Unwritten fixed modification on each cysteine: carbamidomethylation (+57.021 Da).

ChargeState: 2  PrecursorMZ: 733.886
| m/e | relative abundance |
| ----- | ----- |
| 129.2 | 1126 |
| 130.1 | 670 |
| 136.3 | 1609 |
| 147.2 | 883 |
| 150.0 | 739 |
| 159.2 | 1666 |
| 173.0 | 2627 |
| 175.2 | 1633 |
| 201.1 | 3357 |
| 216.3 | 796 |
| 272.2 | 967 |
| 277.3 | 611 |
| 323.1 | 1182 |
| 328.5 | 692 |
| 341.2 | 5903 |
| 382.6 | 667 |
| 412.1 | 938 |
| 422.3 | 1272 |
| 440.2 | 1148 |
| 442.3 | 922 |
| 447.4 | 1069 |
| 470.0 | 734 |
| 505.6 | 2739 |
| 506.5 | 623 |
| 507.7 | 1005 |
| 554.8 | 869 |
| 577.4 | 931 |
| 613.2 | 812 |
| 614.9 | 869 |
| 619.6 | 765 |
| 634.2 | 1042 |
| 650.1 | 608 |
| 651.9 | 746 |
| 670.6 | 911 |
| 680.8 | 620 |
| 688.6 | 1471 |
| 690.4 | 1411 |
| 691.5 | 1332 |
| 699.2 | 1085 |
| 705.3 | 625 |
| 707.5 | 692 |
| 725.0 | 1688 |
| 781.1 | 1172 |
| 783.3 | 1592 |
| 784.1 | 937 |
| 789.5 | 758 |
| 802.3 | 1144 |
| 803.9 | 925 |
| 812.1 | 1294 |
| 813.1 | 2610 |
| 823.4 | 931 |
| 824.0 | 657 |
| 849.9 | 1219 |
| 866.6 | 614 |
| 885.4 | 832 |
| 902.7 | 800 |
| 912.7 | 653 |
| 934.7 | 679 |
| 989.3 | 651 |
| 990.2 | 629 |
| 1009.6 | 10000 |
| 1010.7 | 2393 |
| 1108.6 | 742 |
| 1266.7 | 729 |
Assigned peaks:
m/z 175.2: y1 +R
m/z 783.3: y6
m/z 912.7: y7 +E
m/z 1009.6: y8 +P
m/z 505.6: y8^2
m/z 1108.6: y9 +V
m/z 554.8: y9^2
m/z 1266.7: y11 +AS
m/z 634.2: y11^2
m/z 201.1: b2 +TV
m/z 272.2: b3 +A
m/z 341.2: b4-H2O
m/z 440.2: b5-H2O
m/z 173.0: a2
m/z 725.0: precursor-H2O^2
m/z 1010.7: y8 iso1
Best match: TVASVPEFAFKDR
Probability correct: 0.99
Mods: none | Calculated monoisotopic mass: 1465.7565 Da | Matched intensity: 45% | Bonds covered: 7 of 12 | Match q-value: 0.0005 | Organism: Methylorubrum extorquens | Order not shown by the fragments: T1-V2, F8-D12

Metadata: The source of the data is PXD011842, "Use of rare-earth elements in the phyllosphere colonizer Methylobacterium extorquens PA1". Source species: Methylorubrum extorquens PA1. Sample conditions: strain: PA1; material: bacterial cells. Digestion of the proteins employed trypsin. Instrument: Orbitrap Fusion; fragmentation: HCD. Fragments were measured at unit resolution, so match them within 0.5 m/z.